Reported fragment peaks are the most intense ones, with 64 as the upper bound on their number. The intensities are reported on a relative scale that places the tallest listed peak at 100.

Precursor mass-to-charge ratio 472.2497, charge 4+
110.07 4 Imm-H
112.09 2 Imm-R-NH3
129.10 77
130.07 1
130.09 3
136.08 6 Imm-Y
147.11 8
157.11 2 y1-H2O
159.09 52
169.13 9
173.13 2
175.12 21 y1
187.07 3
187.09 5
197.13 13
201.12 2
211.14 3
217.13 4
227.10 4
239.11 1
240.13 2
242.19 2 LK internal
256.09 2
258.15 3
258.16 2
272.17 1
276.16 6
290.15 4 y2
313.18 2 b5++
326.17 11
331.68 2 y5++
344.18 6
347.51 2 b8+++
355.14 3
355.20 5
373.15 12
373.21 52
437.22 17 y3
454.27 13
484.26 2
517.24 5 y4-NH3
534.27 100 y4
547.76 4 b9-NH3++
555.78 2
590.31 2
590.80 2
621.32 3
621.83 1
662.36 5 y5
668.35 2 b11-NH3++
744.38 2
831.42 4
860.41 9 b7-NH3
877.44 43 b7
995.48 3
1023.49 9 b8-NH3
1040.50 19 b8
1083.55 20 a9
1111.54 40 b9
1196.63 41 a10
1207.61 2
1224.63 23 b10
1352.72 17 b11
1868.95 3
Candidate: RTPNRHDYALKPFDR
How sure: 99%
PTMs: none; Chemical formula: C83H128N28O23; Mass error: -0.5 ppm; Bond coverage: 9 of 14; Precursor neutral mass: 1884.970 Da

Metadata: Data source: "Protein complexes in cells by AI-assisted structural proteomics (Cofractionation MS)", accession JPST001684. Biological source: Bacillus subtilis subsp. subtilis str. 168. The sample: strain: 168. Cleavage enzyme: trypsin. Note that the instrument was Q Exactive.